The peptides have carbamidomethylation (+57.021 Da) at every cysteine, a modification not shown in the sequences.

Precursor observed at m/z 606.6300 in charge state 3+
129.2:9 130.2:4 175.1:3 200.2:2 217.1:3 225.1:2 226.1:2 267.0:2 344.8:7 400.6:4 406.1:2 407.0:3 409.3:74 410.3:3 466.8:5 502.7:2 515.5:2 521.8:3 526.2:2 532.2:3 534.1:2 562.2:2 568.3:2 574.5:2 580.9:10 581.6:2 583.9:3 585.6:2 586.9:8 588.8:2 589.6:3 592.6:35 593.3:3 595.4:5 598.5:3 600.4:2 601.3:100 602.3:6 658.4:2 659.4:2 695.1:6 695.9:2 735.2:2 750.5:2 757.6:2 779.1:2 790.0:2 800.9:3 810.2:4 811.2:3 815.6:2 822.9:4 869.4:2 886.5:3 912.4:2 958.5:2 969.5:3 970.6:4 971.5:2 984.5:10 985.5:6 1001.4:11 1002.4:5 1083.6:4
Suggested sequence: [Carbamyl]-RTEVEVEDERGNVSR (more likely than not, 75%)
Matched peaks: 175.1 y1, 200.2 b1, 409.3 y7^2+, 466.8 y8^2+, 532.2 y5, 580.9 y10^2+, 658.4 b5, 779.1 b13^2+, 886.5 b7, 984.5 b8-17, 985.5 b8-17 isotope, 1001.4 b8, 1002.4 b8 isotope

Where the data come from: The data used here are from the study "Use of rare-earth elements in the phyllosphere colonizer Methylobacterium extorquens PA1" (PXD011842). The material is from Methylorubrum extorquens PA1. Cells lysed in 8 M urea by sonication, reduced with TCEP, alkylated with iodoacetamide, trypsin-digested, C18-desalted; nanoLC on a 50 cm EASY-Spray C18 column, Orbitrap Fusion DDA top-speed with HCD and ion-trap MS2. Recorded for this sample: strain: PA1; material: bacterial cells; setting: in planta (Arabidopsis thaliana phyllosphere). The digesting enzyme was trypsin. Run on Orbitrap Fusion, fragmented with HCD. Fragment m/z values are accurate only to about 0.5.